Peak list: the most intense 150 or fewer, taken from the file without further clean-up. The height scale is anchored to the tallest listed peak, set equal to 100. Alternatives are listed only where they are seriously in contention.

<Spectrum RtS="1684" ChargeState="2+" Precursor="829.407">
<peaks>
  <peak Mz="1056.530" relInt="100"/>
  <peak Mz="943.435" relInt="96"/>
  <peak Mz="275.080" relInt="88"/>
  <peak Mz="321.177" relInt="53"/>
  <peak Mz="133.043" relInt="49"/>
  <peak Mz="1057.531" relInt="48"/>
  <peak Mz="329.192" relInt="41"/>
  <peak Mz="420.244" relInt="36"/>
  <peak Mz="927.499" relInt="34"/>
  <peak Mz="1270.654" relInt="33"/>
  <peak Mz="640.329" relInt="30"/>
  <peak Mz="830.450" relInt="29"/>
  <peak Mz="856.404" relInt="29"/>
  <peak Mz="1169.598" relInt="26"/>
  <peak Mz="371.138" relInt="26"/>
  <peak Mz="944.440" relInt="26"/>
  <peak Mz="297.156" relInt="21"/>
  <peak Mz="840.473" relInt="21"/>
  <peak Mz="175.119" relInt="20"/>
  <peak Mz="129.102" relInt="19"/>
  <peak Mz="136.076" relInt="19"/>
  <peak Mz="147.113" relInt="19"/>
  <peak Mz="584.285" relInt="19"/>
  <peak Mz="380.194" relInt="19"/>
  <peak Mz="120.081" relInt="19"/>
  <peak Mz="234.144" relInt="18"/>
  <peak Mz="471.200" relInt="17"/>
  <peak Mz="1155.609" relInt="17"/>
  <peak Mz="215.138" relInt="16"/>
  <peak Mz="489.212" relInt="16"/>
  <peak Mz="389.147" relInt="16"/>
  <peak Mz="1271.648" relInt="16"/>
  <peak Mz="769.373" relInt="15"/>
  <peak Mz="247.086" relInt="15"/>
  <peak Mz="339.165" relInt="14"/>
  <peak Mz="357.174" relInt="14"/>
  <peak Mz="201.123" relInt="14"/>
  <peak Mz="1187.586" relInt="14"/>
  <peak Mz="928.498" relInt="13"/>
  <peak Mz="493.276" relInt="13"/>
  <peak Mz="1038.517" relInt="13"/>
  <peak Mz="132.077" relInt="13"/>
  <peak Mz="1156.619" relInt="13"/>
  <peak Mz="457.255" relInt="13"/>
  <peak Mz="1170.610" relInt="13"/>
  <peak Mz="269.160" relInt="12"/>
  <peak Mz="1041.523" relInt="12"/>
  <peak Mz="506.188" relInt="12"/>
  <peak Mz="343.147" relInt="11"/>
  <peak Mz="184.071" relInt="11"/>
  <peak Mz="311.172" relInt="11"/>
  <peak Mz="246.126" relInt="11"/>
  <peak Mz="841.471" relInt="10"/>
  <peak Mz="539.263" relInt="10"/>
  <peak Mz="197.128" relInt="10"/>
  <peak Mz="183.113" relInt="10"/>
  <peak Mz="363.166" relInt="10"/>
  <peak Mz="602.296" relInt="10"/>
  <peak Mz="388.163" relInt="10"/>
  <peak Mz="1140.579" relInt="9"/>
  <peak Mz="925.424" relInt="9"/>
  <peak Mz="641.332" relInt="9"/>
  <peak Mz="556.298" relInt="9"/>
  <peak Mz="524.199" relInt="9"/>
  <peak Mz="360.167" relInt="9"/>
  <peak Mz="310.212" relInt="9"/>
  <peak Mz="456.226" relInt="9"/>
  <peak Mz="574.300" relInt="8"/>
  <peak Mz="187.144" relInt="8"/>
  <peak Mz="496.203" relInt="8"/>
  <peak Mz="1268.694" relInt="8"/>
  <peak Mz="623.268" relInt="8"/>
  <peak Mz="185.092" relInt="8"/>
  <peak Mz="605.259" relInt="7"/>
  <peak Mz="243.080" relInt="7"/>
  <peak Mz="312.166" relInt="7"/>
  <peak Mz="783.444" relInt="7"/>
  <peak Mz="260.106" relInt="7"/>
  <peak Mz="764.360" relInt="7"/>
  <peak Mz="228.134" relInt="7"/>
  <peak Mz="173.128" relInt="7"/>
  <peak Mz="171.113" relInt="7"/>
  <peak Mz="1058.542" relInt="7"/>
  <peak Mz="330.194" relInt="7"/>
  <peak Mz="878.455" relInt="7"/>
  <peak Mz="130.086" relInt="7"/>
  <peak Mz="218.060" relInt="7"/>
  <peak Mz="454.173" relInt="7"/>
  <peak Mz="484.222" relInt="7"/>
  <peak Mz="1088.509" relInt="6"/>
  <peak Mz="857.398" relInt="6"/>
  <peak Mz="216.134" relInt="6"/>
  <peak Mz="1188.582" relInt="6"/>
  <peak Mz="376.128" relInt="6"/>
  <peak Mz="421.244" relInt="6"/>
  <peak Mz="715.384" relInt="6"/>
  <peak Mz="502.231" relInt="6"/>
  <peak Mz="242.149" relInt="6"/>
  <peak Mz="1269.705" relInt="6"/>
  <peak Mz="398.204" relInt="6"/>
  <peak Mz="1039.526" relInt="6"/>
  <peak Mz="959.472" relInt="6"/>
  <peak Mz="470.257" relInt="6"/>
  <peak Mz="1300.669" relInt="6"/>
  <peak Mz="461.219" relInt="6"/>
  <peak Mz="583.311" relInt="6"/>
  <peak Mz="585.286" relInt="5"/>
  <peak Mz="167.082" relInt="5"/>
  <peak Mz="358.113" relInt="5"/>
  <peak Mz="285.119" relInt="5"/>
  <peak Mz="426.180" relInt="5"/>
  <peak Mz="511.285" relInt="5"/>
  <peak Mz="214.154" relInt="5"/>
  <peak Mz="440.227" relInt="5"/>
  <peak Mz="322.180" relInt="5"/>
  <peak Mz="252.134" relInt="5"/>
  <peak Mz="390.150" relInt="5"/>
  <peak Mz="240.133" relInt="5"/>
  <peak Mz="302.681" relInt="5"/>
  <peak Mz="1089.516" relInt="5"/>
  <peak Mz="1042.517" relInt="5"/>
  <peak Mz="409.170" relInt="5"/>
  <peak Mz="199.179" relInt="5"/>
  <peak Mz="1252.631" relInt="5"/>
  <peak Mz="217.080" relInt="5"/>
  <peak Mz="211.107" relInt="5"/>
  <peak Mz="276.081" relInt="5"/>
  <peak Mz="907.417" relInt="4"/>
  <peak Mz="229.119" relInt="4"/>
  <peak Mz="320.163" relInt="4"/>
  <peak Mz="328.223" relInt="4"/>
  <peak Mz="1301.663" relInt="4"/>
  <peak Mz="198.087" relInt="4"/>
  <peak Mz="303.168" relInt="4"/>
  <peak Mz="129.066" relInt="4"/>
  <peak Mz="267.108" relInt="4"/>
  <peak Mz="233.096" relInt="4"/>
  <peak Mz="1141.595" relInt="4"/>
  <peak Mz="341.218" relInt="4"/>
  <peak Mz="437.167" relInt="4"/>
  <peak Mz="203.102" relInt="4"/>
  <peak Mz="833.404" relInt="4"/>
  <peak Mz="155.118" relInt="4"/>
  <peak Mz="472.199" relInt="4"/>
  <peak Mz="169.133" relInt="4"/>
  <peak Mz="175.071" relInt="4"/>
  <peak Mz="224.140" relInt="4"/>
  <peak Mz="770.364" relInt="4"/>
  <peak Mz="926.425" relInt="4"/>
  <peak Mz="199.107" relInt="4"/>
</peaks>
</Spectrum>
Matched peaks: {"147.11": "y1", "234.14": "y2", "321.18": "y3", "420.24": "y4", "583.31": "y5", "640.33": "y6", "769.37": "y7", "856.40": "y8", "943.44": "y9", "1056.53": "y10", "1169.60": "y11", "1270.65": "y12", "275.08": "b3", "388.16": "b4", "489.21": "b5", "602.30": "b6", "715.38": "b7", "129.10": "y1-H2O", "130.09": "y1-NH3", "216.13": "y2-H2O", "303.17": "y3-H2O", "925.42": "y9-H2O", "1038.52": "y10-H2O", "1252.63": "y12-H2O", "471.20": "b5-H2O", "584.29": "b6-H2O", "247.09": "a3", "360.17": "a4", "461.22": "a5", "574.30": "a6", "173.13": "IS-CO internal", "175.07": "SS internal", "183.11": "IS-H2O internal", "187.14": "IT-CO internal", "197.13": "IT-H2O internal", "201.12": "IS internal", "215.14": "IT internal", "217.08": "SE internal", "218.06": "GC(cam) internal", "310.21": "ITL-H2O internal", "320.16": "GYV internal", "328.22": "ITL internal", "437.17": "SEGY internal", "133.04": "imm C(cam)", "136.08": "imm Y", "276.08": "b3 isotope", "322.18": "y3 isotope", "421.24": "y4 isotope", "472.20": "b5-H2O isotope", "585.29": "b6-H2O isotope", "641.33": "y6 isotope", "926.43": "y9-H2O isotope", "944.44": "y9 isotope", "1039.53": "y10-H2O isotope", "1057.53": "y10 isotope", "1058.54": "y10 2nd isotope", "1170.61": "y11 isotope", "1271.65": "y12 isotope"}
Top hit: GGC(cam)ITLISSEGYVSSK (0.99)
PTMs: carbamidomethylation on C3
Formula: C70H116N18O26S
Source protein: Polymeric immunoglobulin receptor (PIGR, P01833)
Organism: Homo sapiens
Residues the ladder does not order: G1-C3

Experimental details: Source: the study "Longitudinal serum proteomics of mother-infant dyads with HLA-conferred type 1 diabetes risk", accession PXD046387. In terms of species, the sample is from Homo sapiens. The sample: material: serum; clinical group: HLA-conferred type 1 diabetes risk; time: time of delivery. The digestion used trypsin. The measurements used Q Exactive HF as the mass spectrometer and HCD for fragmentation.